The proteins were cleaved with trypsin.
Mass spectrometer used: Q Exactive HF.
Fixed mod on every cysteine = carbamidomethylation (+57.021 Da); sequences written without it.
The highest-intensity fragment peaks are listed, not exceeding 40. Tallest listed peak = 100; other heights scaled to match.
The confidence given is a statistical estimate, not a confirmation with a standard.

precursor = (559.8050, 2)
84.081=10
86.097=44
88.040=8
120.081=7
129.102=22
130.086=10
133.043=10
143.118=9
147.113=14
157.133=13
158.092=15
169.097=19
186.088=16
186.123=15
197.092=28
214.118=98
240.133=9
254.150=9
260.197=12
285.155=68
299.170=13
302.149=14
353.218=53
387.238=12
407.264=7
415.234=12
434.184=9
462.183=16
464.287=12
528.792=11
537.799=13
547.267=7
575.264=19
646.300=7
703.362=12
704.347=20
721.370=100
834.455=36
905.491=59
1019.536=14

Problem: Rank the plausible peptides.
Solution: VNAICPGFIK (confidence 99%)

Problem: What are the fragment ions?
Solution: y6 at 721.370, b2 at 214.118, b3 at 285.155, y8 at 905.491, imm(L/I) at 86.097, y7 at 834.455, b2-NH3 at 197.092, y1-H2O at 129.102, y6-NH3 at 704.347, int. NA at 186.088, int. CPGF at 462.183, a2 at 186.123, int. NA-CO at 158.092, y1 at 147.113, int. PGF at 302.149, y9 at 1019.536, int. NAI at 299.170, y2 at 260.197, y4 at 464.287, int. PGFI at 415.234, y1-NH3 at 130.086, imm(C(cam)) at 133.043, imm(K-NH3) at 84.081, y3 at 407.264, imm(F) at 120.081

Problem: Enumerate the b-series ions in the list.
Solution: b2 and b3.

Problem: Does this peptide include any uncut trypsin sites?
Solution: Count: 0.

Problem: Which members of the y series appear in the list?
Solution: y1, y2, y3, y4, y6, y7, y8 and y9.